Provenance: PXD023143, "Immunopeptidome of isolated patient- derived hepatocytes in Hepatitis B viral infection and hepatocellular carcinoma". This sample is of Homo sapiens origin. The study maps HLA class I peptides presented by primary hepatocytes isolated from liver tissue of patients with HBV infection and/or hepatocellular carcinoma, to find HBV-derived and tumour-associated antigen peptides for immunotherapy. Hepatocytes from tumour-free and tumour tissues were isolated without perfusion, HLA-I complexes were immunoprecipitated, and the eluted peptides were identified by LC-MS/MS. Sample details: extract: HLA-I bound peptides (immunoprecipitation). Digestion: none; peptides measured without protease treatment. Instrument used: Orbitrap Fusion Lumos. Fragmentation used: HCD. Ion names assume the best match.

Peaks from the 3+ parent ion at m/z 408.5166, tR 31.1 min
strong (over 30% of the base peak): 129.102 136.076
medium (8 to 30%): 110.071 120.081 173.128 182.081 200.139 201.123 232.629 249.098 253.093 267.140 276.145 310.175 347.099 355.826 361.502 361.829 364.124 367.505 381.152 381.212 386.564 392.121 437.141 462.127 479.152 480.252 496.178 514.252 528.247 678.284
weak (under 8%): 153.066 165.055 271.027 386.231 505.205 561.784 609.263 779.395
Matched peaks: 182.08 y1, 310.18 y2, 381.21 y3, 528.25 y4, 381.15 b3, 496.18 b4, 609.26 b5, 779.40 y7-CH4SO, 364.12 b3-NH3, 479.15 b4-NH3, 678.28 b6-H2O, 110.07 H immonium, 136.08 Y immonium
Possible sequences: {"NEHDLSM(ox)AKY": "high"}
PTMs: oxidation on M7; Theoretical neutral mass: 1222.5288 Da; Precursor mass error: -0.7 ppm; Taxon: Homo sapiens